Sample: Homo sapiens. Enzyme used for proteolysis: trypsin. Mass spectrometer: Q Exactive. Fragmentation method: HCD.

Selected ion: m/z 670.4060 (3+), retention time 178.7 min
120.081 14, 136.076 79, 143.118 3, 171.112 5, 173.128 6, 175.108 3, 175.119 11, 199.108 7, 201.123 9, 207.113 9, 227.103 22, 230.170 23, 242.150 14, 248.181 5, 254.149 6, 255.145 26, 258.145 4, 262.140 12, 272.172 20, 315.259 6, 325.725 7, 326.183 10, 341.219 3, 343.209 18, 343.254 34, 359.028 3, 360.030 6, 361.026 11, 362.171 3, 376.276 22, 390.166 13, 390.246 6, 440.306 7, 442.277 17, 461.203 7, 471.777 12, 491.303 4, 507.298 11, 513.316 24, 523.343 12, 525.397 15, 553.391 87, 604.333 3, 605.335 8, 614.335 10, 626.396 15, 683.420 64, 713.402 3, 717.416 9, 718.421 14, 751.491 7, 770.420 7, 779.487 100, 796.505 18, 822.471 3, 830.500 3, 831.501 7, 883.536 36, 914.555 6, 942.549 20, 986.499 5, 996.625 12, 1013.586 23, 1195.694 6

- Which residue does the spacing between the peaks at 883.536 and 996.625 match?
  Spacing 113.089 -> leucine or isoleucine (L/I), residue mass 113.084.

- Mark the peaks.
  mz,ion
175.119,y1
272.172,y2
343.209,y3
442.277,y4
513.316,y5
626.396,y6
683.420,y7
796.505,y8
883.536,y9
996.625,y10
343.254,b1
440.306,b2
553.391,b3
779.487,b5
942.549,b6
1013.586,b7
255.145,y2-NH3
326.183,y3-NH3
390.246,y8-NH3^2
1195.694,b9-H2O
315.259,a1
525.397,a3
751.491,a5
914.555,a6
143.118,internal LG-CO
171.112,internal LG
173.128,internal LS-CO
199.108,internal PE-CO
201.123,internal LS
227.103,internal PE
242.150,internal GLA
258.145,internal SLG
341.219,internal GLAV
390.166,internal PEY
461.203,internal PEYA
136.076,imm. Y
230.170,intact tag

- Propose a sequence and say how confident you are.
  [TMT6plex]-LPIPEYALSLGLAVAPR [very strong]

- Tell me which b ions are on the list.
  b1, b2, b3, b5, b6 and b7.